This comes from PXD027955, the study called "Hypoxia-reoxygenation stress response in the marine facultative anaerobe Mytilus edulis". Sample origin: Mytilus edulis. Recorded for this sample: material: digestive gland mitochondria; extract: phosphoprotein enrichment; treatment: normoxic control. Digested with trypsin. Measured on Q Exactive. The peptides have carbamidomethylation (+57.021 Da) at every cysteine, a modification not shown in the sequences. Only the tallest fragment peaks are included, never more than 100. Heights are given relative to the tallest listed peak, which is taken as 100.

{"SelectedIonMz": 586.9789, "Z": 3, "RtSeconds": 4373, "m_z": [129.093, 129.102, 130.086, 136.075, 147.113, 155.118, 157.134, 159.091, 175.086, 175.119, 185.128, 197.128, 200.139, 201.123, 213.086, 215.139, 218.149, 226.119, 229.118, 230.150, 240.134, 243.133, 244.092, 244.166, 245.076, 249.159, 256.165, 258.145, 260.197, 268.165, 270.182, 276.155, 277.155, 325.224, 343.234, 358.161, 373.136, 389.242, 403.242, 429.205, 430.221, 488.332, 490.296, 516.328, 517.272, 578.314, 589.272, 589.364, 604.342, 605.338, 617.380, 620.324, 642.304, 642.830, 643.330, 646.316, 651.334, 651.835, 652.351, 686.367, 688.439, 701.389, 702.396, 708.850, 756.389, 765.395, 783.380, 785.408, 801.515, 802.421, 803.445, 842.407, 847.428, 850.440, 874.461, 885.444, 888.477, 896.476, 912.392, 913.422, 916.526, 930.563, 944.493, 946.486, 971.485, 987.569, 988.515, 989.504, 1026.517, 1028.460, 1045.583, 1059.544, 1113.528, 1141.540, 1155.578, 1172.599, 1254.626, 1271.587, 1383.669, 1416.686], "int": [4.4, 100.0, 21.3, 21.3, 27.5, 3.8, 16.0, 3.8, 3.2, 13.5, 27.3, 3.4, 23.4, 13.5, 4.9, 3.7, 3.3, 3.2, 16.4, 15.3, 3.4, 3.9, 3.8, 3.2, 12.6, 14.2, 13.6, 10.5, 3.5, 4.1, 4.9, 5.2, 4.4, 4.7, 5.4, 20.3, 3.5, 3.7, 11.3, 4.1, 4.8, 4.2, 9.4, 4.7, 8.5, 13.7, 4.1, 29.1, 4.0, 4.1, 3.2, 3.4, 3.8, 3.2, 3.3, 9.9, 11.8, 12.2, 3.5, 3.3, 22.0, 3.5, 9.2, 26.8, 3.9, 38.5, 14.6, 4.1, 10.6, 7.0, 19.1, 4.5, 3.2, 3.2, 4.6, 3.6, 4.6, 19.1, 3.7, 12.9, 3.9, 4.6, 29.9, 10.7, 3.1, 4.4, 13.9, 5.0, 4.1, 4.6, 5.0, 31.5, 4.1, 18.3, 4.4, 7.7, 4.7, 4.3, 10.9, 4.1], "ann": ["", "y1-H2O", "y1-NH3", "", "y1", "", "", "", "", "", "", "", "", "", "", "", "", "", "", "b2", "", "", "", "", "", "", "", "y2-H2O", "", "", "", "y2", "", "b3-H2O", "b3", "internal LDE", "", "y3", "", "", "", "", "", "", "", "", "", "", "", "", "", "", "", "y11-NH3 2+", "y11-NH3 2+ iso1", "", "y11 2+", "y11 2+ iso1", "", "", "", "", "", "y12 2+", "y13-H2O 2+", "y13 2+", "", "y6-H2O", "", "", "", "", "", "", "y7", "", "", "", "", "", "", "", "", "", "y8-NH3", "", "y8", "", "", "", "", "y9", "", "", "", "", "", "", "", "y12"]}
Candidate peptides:
1. TKLDELANAREELEK, 0.99
Mods: none | Intensity explained: 37% | Bond coverage: 9 of 14 | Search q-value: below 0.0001 | Source protein: SPTA (MEDL_68691, A0A8S3VPY6) | Location: 1387-1401 | Species: Mytilus edulis | Order taken from the database: T1-K2, E5-L6, A9-E12